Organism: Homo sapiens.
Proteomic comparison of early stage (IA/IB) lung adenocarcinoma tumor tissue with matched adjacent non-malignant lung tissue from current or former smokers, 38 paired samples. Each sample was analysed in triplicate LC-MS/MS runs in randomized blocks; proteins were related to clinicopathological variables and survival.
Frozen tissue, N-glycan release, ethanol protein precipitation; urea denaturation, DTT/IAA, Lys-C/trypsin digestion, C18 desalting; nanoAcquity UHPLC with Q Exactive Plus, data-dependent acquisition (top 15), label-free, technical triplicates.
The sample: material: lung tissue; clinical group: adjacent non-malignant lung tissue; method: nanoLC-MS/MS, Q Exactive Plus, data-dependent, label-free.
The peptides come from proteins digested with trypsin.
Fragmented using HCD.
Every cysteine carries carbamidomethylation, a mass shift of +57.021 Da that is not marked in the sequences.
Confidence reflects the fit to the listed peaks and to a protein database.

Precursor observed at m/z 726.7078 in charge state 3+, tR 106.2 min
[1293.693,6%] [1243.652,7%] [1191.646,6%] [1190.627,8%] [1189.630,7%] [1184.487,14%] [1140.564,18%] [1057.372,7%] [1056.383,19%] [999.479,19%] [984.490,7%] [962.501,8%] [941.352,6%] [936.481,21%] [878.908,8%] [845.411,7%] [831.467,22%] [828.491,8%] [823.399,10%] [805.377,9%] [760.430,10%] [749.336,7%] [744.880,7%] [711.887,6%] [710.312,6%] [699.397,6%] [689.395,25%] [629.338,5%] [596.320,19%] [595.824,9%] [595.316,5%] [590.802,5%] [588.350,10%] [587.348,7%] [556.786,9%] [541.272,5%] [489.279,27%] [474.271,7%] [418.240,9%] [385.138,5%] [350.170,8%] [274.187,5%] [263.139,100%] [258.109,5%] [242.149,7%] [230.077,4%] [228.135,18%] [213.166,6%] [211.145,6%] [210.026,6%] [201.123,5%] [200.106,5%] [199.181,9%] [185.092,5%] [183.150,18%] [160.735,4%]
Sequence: GLVSTLQSATEQ[Deamidated]MAATVAGSVR [0.60] or GLVSTLQ[Deamidated]SATEQMAATVAGSVR [0.20] or GLVSTLQSATEQMAATVAGSVR as its M+1 isotope [0.10]
Protein: Enhancer of mRNA-decapping protein 4 (EDC4, Q6P2E9)
Location: 1176-1197
Neutral mass: 2177.102 Da
Fragment matches (top candidate):
y2: 274.187
y4: 418.240
y5: 489.279
y6: 588.350
y7: 689.395
b7: 699.397
y8: 760.430
y9: 831.467
y10: 962.501